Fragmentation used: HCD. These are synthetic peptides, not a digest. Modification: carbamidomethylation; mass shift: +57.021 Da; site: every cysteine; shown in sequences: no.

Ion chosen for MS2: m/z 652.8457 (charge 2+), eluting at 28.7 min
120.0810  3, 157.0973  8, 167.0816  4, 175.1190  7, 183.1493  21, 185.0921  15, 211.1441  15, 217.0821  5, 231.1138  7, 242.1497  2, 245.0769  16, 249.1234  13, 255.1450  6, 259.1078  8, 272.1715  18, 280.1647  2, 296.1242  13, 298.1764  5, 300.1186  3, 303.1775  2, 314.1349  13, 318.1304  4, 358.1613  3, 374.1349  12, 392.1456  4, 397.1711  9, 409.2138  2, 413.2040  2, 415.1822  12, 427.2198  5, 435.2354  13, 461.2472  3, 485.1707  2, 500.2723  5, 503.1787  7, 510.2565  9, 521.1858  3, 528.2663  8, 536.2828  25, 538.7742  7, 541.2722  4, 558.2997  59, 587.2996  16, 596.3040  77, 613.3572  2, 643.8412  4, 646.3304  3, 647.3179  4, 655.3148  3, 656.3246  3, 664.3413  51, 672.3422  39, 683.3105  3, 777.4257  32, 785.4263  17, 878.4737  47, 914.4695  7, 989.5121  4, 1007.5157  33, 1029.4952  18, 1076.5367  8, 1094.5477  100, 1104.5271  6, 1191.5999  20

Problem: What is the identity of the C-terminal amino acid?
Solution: It is arginine (R).

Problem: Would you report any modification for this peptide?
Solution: Negative.

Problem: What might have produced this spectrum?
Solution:
  LPSETIQTYPR	0.99

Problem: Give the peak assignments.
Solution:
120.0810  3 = ?, 157.0973  8 = internal PS-CO, 167.0816  4 = internal PS-H2O, 175.1190  7 = y1+, 183.1493  21 = a2+, 185.0921  15 = internal PS, 211.1441  15 = b2+, 217.0821  5 = internal SE, 231.1138  7 = ?, 242.1497  2 = internal IQ, 245.0769  16 = ?, 249.1234  13 = ?, 255.1450  6 = y2-NH3+, 259.1078  8 = ?, 272.1715  18 = y2+, 280.1647  2 = b3-H2O+, 296.1242  13 = internal PSE-H2O, 298.1764  5 = b3+, 300.1186  3 = internal SET-H2O, 303.1775  2 = ?, 314.1349  13 = internal PSE, 318.1304  4 = internal SET, 358.1613  3 = ?, 374.1349  12 = ?, 392.1456  4 = ?, 397.1711  9 = ?, 409.2138  2 = ?, 413.2040  2 = ?, 415.1822  12 = internal PSET, 427.2198  5 = b4+, 435.2354  13 = y3+, 461.2472  3 = ?, 485.1707  2 = ?, 500.2723  5 = a5+, 503.1787  7 = ?, 510.2565  9 = b5-H2O+, 521.1858  3 = ?, 528.2663  8 = b5+, 536.2828  25 = y4+, 538.7742  7 = y9-H2O++, 541.2722  4 = ?, 558.2997  59 = ?, 587.2996  16 = y10-H2O++, 596.3040  77 = y10++, 613.3572  2 = ?, 643.8412  4 = precursor-H2O++, 646.3304  3 = y5-H2O+, 647.3179  4 = y5-NH3+, 655.3148  3 = ?, 656.3246  3 = internal PSETIQ, 664.3413  51 = y5+, 672.3422  39 = ?, 683.3105  3 = ?, 777.4257  32 = y6+, 785.4263  17 = ?, 878.4737  47 = y7+, 914.4695  7 = ?, 989.5121  4 = y8-H2O+, 1007.5157  33 = y8+, 1029.4952  18 = ?, 1076.5367  8 = y9-H2O+, 1094.5477  100 = y9+, 1104.5271  6 = ?, 1191.5999  20 = y10+
Looks chimeric with: EFDELNPSAQR, 2+, precursor 653.31. Ions: 303.1775 (y2+); 392.1456 (b3+); 461.2472 (y4+); 521.1858 (b4+); 558.2997 (y5+); 672.3422 (y6+); 785.4263 (y7+); 914.4695 (y8+); 1029.4952 (y9+)